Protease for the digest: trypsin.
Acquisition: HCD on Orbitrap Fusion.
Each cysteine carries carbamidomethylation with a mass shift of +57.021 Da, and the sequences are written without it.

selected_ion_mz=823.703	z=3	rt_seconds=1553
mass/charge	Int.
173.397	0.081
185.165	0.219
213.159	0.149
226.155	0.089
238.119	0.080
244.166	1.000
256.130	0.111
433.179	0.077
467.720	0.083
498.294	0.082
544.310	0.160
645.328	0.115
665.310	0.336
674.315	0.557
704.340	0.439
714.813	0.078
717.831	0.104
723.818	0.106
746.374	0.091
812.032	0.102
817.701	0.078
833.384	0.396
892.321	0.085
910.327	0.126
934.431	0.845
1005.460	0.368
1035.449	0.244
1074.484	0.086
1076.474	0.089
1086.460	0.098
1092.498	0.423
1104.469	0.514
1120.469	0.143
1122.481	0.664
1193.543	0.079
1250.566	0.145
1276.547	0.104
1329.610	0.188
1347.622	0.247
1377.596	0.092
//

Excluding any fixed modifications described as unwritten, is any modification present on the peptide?
Yes, the peptide has deamidation on N3 and oxidation on M6.

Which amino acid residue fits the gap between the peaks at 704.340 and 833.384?
That is a gap of 129.044, so it matches glutamate (E) (residue mass 129.043).

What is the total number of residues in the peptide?
The peptide is 24 residues long.

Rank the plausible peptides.
1) IVN[Deamidated]GIM[Oxidation]TCESPGTSATECGSGVPK (95%)

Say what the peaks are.
a2 (185.165), b2 (213.159), y2-H2O (226.155), int. PGT-H2O (238.119), y2 (244.166), int. PGT (256.130), y9++ (467.720), b5 (498.294), y6 (544.310), b6 (645.328), y14-H2O++ (665.310), y14++ (674.315), y7 (704.340), y15++ (717.831), b7 (746.374), p-H2O+++ (817.701), y8 (833.384), y9 (934.431), y10 (1005.460), b9 (1035.449), y11-H2O (1074.484), y11 (1092.498), b10-H2O (1104.469), y22-NH3++ (1120.469), b10 (1122.481), y12 (1193.543), y13 (1250.566), b12 (1276.547), y14-H2O (1329.610), y14 (1347.622), b13 (1377.596)

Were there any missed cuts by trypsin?
The peptide contains none.

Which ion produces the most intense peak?
The peak at m/z 244.166 belongs to y2, i.e. the last 2 residues (PK), charge 1+.

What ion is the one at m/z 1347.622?
m/z: 1347.622 | Ion: y14 | Description: the last 14 residues (PGTSATECGSGVPK), charge 1+